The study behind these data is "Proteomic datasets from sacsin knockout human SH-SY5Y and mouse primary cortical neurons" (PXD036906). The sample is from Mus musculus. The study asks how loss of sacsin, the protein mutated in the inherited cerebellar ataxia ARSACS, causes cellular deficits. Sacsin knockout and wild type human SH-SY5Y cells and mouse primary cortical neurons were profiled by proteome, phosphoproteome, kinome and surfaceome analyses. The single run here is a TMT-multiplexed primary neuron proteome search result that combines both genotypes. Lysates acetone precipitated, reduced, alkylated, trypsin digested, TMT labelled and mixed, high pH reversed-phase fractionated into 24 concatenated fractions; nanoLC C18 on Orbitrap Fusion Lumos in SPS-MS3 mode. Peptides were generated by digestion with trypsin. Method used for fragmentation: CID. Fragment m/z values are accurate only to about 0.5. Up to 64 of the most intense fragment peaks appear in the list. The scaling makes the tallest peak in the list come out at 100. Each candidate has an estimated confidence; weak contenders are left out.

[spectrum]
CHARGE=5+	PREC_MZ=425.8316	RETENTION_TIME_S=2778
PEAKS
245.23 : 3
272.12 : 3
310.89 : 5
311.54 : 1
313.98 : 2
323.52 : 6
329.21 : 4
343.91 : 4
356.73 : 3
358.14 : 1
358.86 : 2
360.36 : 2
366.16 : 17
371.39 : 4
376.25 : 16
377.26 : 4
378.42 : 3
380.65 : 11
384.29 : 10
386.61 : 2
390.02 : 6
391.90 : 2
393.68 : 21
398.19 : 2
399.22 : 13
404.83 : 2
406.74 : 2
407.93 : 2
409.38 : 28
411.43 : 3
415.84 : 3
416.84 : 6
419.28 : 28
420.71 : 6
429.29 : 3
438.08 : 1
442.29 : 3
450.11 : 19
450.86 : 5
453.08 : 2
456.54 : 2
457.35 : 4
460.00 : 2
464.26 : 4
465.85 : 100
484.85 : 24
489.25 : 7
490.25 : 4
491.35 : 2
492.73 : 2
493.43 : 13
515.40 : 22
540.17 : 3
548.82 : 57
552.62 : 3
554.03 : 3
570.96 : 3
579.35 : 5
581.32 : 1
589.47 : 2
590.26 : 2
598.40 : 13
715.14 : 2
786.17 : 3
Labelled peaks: y2 at 272.12; b1 at 329.21; y6²⁺ or y10-H2O³⁺ at 380.65; y3 or y7²⁺ at 409.38; y8²⁺ at 465.85; b6²⁺ at 484.85; y9²⁺ at 515.40; b7²⁺ at 548.82; y10²⁺ at 579.35; b8²⁺ or a3 at 598.40
Rank 1: [TMT6plex]-VHC[Carbamidomethyl]DVQQVLGHLTHPR 99%
Calculated mass: 2124.1214 Da; Mass error: +0.1 ppm; Intensity explained: 49%; Backbone bonds with an ion: 5 of 15; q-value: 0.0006; Precursor neutral mass: 2124.122 Da; Order not fixed by the main ion series: H2-Q6, L9-H14, P15-R16